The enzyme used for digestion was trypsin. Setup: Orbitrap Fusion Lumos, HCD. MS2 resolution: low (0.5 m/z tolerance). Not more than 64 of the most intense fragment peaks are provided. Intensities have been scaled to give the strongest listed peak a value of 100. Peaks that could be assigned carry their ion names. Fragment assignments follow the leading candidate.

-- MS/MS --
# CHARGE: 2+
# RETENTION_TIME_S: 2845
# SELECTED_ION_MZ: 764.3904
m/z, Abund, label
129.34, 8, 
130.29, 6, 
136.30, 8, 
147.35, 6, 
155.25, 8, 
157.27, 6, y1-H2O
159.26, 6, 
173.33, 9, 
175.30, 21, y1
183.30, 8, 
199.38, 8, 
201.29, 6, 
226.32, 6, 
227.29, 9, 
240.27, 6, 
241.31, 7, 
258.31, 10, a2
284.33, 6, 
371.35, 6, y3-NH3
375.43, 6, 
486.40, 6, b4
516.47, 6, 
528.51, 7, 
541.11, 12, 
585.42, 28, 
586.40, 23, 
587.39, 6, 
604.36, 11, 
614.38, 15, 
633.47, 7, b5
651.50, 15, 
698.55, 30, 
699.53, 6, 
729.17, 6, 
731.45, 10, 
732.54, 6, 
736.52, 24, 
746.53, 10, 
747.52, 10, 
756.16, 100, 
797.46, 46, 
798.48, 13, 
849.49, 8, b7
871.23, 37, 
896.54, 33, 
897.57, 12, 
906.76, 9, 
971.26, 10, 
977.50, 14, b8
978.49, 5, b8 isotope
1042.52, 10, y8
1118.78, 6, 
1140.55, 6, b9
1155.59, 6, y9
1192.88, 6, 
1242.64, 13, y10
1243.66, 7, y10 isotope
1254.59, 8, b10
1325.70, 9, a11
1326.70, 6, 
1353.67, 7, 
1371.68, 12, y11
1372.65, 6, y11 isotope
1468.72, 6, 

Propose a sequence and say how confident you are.
#1 RESIFCIQYNVR (secure, 99%)

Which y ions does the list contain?
y1, y8, y9, y10 and y11.

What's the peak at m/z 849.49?
The peak at m/z 849.49 is the ion b7, which here means the first 7 residues (RESIFCI), charge 1+.

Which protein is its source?
Myosin-1 (MYH1, P12882), residues 812 to 823.

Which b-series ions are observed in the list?
b4, b5, b7, b8, b9 and b10.